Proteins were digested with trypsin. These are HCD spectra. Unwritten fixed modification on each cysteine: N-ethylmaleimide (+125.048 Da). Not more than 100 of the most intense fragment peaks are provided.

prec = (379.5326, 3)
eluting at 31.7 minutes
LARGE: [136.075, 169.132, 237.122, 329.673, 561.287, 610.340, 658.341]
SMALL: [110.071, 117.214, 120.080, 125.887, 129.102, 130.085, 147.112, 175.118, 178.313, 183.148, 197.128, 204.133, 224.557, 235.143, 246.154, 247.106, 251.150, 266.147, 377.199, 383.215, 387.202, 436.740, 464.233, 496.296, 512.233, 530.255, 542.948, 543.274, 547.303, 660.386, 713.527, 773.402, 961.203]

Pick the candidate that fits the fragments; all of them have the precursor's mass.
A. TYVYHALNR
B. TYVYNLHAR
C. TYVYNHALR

Candidate B.

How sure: 99%
Fragment assignments: 110.071 (Imm-H) | 136.075 (Imm-Y) | 175.118 (y1) | 237.122 (a2) | 246.154 (y2) | 247.106 (b2-18) | 383.215 (y3) | 387.202 (y6^2+) | 436.740 (y7^2+) | 496.296 (y4) | 610.340 (y5) | 773.402 (y6)